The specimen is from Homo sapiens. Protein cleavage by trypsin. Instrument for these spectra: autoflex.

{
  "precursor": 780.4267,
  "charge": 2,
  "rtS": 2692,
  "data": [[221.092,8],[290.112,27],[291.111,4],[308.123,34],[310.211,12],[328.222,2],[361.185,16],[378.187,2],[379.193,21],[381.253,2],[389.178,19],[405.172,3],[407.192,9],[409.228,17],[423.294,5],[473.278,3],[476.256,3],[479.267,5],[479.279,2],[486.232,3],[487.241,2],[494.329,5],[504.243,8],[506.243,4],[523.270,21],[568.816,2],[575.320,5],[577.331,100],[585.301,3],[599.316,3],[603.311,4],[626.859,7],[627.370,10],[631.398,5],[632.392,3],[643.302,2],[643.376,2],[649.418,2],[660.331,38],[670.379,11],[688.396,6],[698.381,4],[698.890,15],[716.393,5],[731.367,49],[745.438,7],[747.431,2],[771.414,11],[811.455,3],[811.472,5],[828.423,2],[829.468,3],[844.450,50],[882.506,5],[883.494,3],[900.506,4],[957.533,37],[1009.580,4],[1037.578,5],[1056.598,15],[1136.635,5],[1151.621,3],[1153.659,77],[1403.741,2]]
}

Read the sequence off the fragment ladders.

For the precursor at m/z 780.4267 in charge state 2+, the neutral mass is 1558.839 Da.

With water plus a proton (19.018) as the starting point, the y ladder from the C-terminus reads:
y ion 409.228: +390.210 = an open gap
y ion 523.270: +114.042 = N
y ion 660.331: +137.061 = H
y ion 731.367: +71.036 = A
y ion 844.450: +113.083 = L/I
y ion 957.533: +113.083 = L/I
y ion 1056.598: +99.065 = V
y ion 1153.659: +97.061 = P
Delta mass, final y ion to intact peptide (MH+): 406.19 = an open gap

b ladder, read from the N-terminal end, beginning with a proton (1.007):
b2 221.092: +220.085 = a gap that may be G + Y (this step gives no order)
b3 308.123: +87.031 = S
b4 407.192: +99.069 = V
b5 504.243: +97.051 = P
b6 603.311: +99.068 = V
b7 716.393: +113.082 = L/I
b8 829.468: +113.075 = L/I
b9 900.506: +71.038 = A
b10 1037.578: +137.072 = H
b11 1151.621: +114.043 = N
Spacing between the final b ion and MH+ minus water: 390.21 = an open gap

These singly charged ions give only part of the sequence: [220.085 Da]SVPVLLAHN[390.210 Da]. L is written for L/I.

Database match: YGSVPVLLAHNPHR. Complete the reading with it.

220.085 = YG (calculated 220.085)
390.210 = PHR (calculated 390.213)
Whole peptide: calculated 1558.837 Da, measured 1558.839.

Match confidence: near certain
Explained peaks:
221.092	b2
290.112	b3-H2O
308.123	b3
310.211	internal PVL
379.193	a4
389.178	b4-H2O
407.192	b4
409.228	y3
423.294	internal PVLL
479.267	y8++
486.232	b5-H2O
494.329	internal PVLLA
504.243	b5
506.243	y4-NH3
523.270	y4
568.816	y10-NH3++
575.320	a6
577.331	y10++
585.301	b6-H2O
603.311	b6
626.859	y11++
643.302	y5-NH3
660.331	y5
670.379	y12++
688.396	a7
698.381	b7-H2O
698.890	y13++
716.393	b7
731.367	y6
771.414	precursor-H2O++
811.472	b8-H2O
829.468	b8
844.450	y7
882.506	b9-H2O
900.506	b9
957.533	y8
1009.580	a10
1037.578	b10
1056.598	y9
1136.635	y10-NH3
1151.621	b11
1153.659	y10